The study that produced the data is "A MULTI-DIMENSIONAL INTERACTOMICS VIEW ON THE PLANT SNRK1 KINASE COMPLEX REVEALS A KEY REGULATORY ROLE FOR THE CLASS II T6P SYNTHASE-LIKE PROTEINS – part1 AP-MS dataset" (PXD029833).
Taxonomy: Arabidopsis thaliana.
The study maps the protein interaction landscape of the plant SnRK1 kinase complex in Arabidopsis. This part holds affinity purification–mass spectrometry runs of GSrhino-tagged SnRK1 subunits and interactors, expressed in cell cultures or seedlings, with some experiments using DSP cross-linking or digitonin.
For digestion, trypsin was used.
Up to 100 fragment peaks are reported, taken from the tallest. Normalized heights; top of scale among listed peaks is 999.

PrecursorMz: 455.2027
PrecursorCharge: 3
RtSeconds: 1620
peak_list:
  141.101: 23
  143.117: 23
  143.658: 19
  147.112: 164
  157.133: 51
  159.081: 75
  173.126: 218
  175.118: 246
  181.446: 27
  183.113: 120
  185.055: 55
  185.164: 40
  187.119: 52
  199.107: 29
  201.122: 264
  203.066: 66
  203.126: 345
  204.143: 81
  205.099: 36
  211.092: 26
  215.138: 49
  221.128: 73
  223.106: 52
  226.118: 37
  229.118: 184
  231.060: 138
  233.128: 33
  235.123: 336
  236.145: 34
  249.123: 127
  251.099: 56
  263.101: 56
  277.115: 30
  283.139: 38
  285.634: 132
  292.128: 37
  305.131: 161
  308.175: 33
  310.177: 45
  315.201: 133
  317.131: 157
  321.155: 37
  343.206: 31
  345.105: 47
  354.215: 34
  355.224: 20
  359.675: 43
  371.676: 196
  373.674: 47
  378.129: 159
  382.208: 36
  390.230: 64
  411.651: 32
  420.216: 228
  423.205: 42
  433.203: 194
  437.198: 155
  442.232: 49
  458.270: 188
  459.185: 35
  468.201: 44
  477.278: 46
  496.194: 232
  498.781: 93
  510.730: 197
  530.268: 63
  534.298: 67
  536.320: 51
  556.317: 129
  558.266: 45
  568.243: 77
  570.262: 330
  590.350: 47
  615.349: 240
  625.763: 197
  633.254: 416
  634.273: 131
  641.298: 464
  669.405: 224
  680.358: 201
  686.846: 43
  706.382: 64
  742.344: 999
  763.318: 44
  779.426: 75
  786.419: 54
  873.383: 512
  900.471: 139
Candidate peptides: {"IDDFMTAHEER": "99%"}
Formula: C57H86N16O21S
Calculated monoisotopic mass: 1362.5874 Da
Explained intensity: 40%
Backbone bonds with an ion: 9 of 10
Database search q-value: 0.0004
Order not shown by the fragments: none
Peak assignments:
y1 175.118
a2 201.122
b2 229.118
y4(2+) 285.634
y5(2+) 321.155
y6(2+) 371.676
internal DDF 378.129
y3 433.203
y7(2+) 437.198
y8(2+) 510.730
y9(2+) 568.243
y4 570.262
y10(2+) 625.763
y5 641.298
y6 742.344
y7 873.383